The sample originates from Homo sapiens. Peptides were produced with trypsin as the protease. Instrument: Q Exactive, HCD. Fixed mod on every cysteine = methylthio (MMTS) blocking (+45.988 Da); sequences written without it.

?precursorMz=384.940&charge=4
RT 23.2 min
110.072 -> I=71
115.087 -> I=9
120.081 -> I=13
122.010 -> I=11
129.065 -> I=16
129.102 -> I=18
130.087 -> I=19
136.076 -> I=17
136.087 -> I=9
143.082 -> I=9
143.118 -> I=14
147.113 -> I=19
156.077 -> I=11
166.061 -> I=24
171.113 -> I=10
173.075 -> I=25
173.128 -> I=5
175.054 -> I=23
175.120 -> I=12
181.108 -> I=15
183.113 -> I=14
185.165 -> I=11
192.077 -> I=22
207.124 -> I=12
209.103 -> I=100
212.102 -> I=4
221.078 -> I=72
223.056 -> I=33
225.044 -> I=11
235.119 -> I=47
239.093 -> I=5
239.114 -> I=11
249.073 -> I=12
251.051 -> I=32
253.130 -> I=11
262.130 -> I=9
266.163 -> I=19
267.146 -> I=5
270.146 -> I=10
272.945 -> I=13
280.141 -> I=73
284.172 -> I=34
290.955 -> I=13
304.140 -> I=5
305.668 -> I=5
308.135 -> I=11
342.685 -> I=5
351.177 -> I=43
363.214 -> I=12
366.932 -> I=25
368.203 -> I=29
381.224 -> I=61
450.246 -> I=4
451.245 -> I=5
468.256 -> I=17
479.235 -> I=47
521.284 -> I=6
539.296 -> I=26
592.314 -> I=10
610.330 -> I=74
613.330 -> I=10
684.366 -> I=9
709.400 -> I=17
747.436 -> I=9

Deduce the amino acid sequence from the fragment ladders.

The neutral mass of the precursor (m/z 384.940, 4+) is 1535.731 Da.

With water plus a proton (19.018) as the starting point, the y ladder from the C-terminus reads:
y1 147.113: +128.095 = K
y2 284.172: +137.059 = H
y3 381.224: +97.052 = P
y4 468.256: +87.032 = S
y5 539.296: +71.040 = A
y6 610.330: +71.034 = A
y7 709.400: +99.070 = V
Step from the last y ion to MH+: 827.34 = a gap that this step does not resolve

For the b series, read from the N-terminus and start from a proton (1.007):
b2 209.103: +208.096 = a gap that may be A + H (this step gives no order)
b3 280.141: +71.038 = A
b4 351.177: +71.036 = A
b5 479.235: +128.058 = Q

Between the cleavages of b 479.235 and y 709.400, by the precursor mass: 349.11 = a gap that this step does not resolve

Putting the steps together: [208.096]AAQ[349.11]VAASPHK. This is not a full sequence.

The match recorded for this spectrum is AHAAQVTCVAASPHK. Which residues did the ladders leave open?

The gap of 208.096 is AH, calculated 208.096.
The gap of 349.11 is VTC(mmts), calculated 349.113.
Calculated mass 1535.734 Da; observed 1535.731 Da.

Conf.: 0.99
Interpreted peaks: 110.07 = imm(H), 115.09 = internal AA-CO, 129.10 = y1-H2O, 130.09 = y1-NH3, 143.08 = internal AA, 143.12 = internal VA-CO, 147.11 = y1, 171.11 = internal VA, 181.11 = a2, 207.12 = internal PH-CO, 209.10 = b2, 221.08 = internal CV-CO, 223.06 = internal TC-CO, 235.12 = internal PH, 249.07 = internal CV, 251.05 = internal TC, 262.13 = b3-H2O, 266.16 = y2-H2O, 267.15 = y2-NH3, 280.14 = b3, 284.17 = y2, 305.67 = y6(2+), 351.18 = b4, 363.21 = y3-H2O, 381.22 = y3, 450.25 = y4-H2O, 468.26 = y4, 479.24 = b5, 521.28 = y5-H2O, 539.30 = y5, 592.31 = y6-H2O, 610.33 = y6, 709.40 = y7